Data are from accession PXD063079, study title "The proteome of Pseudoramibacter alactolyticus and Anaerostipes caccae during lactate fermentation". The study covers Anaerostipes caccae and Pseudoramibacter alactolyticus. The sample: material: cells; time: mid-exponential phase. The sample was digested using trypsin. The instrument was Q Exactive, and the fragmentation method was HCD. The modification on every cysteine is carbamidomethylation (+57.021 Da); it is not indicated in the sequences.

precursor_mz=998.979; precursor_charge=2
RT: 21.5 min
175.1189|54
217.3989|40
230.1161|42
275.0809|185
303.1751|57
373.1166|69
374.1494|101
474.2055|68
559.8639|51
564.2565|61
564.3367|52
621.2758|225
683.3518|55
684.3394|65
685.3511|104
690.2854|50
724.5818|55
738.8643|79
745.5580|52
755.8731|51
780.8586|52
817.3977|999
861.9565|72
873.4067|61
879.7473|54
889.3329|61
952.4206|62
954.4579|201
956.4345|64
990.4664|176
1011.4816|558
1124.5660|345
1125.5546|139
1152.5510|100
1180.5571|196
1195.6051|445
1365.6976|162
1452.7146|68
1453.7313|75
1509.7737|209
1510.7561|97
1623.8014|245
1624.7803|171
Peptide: CNVNGSGIALGHPVGCTGAR, probability 0.99
Chemical formula: C80H133N29O27S2
Monoisotopic mass: 1995.9367 Da
Intensity explained: 71%
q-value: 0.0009
Protein: Acetyl-CoA acetyltransferase (HMP0721_1667, E6MHW2)
Location: 343-362
Species: Pseudoramibacter alactolyticus
Order not shown by the fragments: C1-N2, G5-S6, G7-I8, P13-V14, C16-T17, G18-A19
Labelled peaks:
175.1189|54 <y1>
217.3989|40 <?>
230.1161|42 <?>
275.0809|185 <b2>
303.1751|57 <y3>
373.1166|69 <?>
374.1494|101 <b3>
474.2055|68 <?>
559.8639|51 <?>
564.2565|61 <y5>
564.3367|52 <?>
621.2758|225 <y6>
683.3518|55 <y14++>
684.3394|65 <?>
685.3511|104 <?>
690.2854|50 <?>
724.5818|55 <?>
738.8643|79 <?>
745.5580|52 <?>
755.8731|51 <?>
780.8586|52 <?>
817.3977|999 <y8>
861.9565|72 <?>
873.4067|61 <?>
879.7473|54 <?>
889.3329|61 <?>
952.4206|62 <?>
954.4579|201 <y9>
956.4345|64 <?>
990.4664|176 <p-NH3++>
1011.4816|558 <y10>
1124.5660|345 <y11>
1125.5546|139 <?>
1152.5510|100 <a12>
1180.5571|196 <b12>
1195.6051|445 <y12>
1365.6976|162 <y14>
1452.7146|68 <?>
1453.7313|75 <?>
1509.7737|209 <y16>
1510.7561|97 <?>
1623.8014|245 <y17>
1624.7803|171 <?>